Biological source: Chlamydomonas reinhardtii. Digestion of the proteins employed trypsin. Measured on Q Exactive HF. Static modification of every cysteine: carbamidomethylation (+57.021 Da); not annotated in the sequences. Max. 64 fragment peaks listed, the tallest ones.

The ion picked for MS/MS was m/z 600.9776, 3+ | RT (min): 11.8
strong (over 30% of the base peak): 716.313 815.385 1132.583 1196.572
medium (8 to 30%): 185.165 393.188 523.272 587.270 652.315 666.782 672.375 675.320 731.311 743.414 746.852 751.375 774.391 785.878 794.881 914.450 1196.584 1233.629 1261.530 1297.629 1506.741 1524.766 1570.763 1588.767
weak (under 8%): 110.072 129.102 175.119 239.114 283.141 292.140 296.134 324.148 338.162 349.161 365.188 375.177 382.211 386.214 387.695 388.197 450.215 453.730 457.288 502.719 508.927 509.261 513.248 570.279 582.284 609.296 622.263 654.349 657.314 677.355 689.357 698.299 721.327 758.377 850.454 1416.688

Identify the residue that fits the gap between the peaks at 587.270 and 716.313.
The gap is 129.043, which matches glutamate (E), residue mass 129.043.

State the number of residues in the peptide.
Peptide length = 16 residues.

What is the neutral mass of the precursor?
In daltons, 1799.911, from (m/z − 1.00728) × 3.

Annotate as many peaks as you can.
{"110.072": "immonium H", "175.119": "y1", "185.165": "a2", "283.141": "int PGQ", "292.140": "int PGH", "296.134": "int GHT", "382.211": "int PGQV", "386.214": "y3-CH4SO", "393.188": "int PGHT", "450.215": "y3", "513.248": "y8-NH3 2+", "523.272": "y4-CH4SO", "587.270": "y4", "652.315": "y5-CH4SO", "698.299": "y5-H2O", "716.313": "y5", "785.878": "y14-H2O 2+", "794.881": "y14 2+", "815.385": "y6", "850.454": "y7-CH4SO", "914.450": "y7", "1132.583": "y10-CH4SO", "1196.584": "y10", "1233.629": "y11-CH4SO", "1297.629": "y11", "1416.688": "y12-H2O", "1524.766": "y14-CH4SO", "1570.763": "y14-H2O", "1588.767": "y14"}

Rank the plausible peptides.
VLPGHTPGQVVEHM(+15.99)QR - very high

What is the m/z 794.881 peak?
Peak m/z 794.881 -> y14 2+: the last 14 residues (PGHTPGQVVEHMQR), charge 2+.

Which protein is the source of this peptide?
Peptidase M20 dimerisation domain-containing protein (CHLRE_12g508500v5, A8IKB4), residues 381 to 396.

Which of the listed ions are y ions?
y1, y3, y4, y5, y6, y7, y10, y11 and y14.

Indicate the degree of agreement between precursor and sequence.
The m/z calculates to 600.9773, so the error is +0.5 ppm.